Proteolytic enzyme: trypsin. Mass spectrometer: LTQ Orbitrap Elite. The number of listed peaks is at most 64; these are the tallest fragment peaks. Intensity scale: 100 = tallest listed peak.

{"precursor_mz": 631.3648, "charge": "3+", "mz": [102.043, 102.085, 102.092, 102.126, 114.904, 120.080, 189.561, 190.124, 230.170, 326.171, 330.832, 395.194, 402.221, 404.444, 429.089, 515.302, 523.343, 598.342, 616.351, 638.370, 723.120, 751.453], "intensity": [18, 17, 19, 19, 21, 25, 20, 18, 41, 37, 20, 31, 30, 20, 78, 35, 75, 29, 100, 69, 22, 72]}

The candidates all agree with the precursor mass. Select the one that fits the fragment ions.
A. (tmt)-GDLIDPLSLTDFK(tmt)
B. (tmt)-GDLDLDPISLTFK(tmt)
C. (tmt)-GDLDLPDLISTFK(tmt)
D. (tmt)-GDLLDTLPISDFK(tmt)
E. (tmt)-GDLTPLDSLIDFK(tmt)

Candidate E.

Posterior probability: 99%
Peak assignments: 616.351 b4 | 523.343 y2 | 751.453 y4 | 638.370 y3 | 230.170 whole tag | 326.171 internal PLD | 515.302 b3 | 402.221 b2 | 598.342 b4-H2O | 120.080 imm(F)